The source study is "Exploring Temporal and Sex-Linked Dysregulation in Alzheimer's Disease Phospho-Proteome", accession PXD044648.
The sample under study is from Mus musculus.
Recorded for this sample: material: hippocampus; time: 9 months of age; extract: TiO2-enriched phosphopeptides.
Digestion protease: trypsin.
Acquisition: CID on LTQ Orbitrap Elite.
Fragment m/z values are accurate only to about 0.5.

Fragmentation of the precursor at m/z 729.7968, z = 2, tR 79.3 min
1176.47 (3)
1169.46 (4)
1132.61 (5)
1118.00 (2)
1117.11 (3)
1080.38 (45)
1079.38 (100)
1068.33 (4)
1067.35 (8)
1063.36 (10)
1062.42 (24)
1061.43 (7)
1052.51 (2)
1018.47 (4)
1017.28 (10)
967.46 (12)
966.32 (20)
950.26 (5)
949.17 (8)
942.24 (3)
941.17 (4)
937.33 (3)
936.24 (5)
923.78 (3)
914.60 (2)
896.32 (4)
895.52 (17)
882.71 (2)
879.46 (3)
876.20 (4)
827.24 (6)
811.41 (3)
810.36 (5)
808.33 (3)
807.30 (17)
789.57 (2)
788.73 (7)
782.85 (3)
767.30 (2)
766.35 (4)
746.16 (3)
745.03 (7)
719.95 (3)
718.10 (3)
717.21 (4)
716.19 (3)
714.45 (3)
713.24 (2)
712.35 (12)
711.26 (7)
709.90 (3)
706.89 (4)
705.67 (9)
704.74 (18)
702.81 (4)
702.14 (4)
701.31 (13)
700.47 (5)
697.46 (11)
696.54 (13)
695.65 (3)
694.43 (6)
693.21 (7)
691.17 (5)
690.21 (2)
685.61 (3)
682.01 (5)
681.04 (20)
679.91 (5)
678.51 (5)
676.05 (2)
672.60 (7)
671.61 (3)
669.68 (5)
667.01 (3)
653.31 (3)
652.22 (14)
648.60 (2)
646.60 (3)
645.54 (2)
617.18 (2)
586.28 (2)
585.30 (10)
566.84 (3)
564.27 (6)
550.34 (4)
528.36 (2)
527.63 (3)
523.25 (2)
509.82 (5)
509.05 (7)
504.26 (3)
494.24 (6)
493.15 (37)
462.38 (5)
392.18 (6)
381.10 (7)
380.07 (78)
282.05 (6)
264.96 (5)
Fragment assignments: 380.07 (y3 +PS[+79.9663]P), 493.15 (y4 +L), 564.27 (y5 +A), 693.21 (y6 +E), 807.30 (y7 +N), 936.24 (y8 +E), 1067.35 (y9 +M), 392.18 (b3 +DYL), 523.25 (b4 +M), 652.22 (b5 +E), 766.35 (b6 +N), 966.32 (b8 +EA), 1079.38 (b9 +L), 1176.47 (b10 +P), 282.05 (y3-H3PO4), 1061.43 (b9-H2O), 1062.42 (b9-NH3), 681.04 (precursor-H3PO4++), 381.10 (y3 13C), 494.24 (y4 13C), 653.31 (b5 13C), 808.33 (y7 13C), 937.33 (y8 13C), 967.46 (b8 13C), 1063.36 (b9-NH3 13C), 1068.33 (y9 13C), 1080.38 (b9 13C)
Best hit: DYLMENEALPS[+79.9663]P (99%)
Modified residues: phosphorylation on S11
Theoretical neutral mass: 1457.5786 Da
Error: +0.3 ppm
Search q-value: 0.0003
Source protein: Solute carrier family 35 member D3 (Slc35d3, Q8BGF8)
Position in protein: 411-422
Taxon: Mus musculus
Observed mass: 1457.579 Da
Residues whose order the peaks leave open: D1-L3, S11-P12